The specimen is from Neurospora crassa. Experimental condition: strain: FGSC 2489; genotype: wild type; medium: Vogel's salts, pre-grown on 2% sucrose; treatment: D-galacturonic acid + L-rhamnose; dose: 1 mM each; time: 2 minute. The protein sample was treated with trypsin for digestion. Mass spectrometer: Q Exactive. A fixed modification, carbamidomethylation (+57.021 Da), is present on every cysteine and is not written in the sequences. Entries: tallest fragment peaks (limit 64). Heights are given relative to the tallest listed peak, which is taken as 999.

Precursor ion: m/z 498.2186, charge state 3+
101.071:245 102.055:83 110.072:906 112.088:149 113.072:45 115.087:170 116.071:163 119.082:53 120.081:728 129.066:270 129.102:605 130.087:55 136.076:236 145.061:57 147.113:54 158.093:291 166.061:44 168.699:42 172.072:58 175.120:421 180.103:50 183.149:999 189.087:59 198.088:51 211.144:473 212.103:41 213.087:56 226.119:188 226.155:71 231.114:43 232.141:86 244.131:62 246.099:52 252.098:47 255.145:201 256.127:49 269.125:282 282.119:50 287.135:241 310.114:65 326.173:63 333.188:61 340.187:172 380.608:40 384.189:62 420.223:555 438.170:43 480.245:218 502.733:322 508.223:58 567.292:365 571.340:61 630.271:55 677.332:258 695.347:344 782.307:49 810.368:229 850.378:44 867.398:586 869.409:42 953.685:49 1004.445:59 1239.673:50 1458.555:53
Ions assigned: 175.120 -> y1 +R | 232.141 -> y2 +G | 333.188 -> y3 +T | 420.223 -> y4 +S | 567.292 -> y5 +F | 695.347 -> y7 +GA | 810.368 -> y8 +D | 867.398 -> y9 +G | 1004.445 -> y10 +H | 502.733 -> y10 2+ | 129.066 -> b2 +AG | 158.093 -> y1-NH3 | 677.332 -> y7-H2O | 850.378 -> y9-NH3 | 630.271 -> y13-H2O 2+ | 198.088 -> b3-H2O | 101.071 -> a2 | 145.061 -> internal-GS | 189.087 -> internal-ST | 282.119 -> internal-GSH | 310.114 -> internal-HGD | 102.055 -> immonium E | 110.072 -> immonium H | 112.088 -> immonium R-NH3 | 120.081 -> immonium F
What it could be:
- AGSEGSHGDGAFSTGR	99%
Chemical formula: C59H89N21O25; Bonds covered: 10 of 15; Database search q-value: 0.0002; Protein: Uncharacterized protein (NCU07503, Q7SG39); Location: 31-46; Neutral mass: 1491.634 Da